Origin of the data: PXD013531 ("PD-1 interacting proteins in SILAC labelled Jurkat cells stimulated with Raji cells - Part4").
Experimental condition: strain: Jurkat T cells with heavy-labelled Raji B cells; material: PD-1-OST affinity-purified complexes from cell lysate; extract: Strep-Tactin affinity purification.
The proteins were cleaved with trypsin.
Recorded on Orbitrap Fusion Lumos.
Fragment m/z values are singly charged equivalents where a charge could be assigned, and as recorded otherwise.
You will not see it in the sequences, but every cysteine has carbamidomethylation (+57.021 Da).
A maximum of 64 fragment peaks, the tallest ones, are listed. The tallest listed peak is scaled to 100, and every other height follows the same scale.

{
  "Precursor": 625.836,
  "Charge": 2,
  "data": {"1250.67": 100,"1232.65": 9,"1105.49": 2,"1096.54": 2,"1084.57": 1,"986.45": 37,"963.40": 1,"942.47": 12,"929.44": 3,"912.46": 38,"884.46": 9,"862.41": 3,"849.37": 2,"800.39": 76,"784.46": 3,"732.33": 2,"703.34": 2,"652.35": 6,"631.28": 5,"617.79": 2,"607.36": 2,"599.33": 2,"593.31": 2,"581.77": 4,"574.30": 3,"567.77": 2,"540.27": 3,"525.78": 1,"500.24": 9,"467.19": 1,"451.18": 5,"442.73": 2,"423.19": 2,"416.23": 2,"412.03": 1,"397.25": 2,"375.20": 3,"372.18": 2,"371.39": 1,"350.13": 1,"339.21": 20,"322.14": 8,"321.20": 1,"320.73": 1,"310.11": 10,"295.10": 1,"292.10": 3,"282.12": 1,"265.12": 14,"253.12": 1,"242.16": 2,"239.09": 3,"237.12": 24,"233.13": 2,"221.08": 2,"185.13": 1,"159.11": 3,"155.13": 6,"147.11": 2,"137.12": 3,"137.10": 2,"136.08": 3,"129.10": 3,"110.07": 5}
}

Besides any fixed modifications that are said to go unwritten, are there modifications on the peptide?
Yes, this peptide has a heavy SILAC label on R1 and a heavy SILAC label on K10.

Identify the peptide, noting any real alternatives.
R[Label:13C(6)15N(4)]PQPYPYPSK[Label:13C(6)15N(2)] (confident, 99%)

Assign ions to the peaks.
parent (1250.67); b7 (912.46); y3 (339.21); a7 (884.46); y1 (155.13); b5 (652.35); y1-H2O (137.12); b6^2 (375.20); b9-NH3^2 (540.27); imm. Y (136.08); y5 (599.33); b9 (1096.54); y2 (242.16); y9 (1084.57); y3-H2O (321.20)

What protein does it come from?
Thioredoxin-related transmembrane protein 1 (TMX1, Q9H3N1), residues 213 to 222.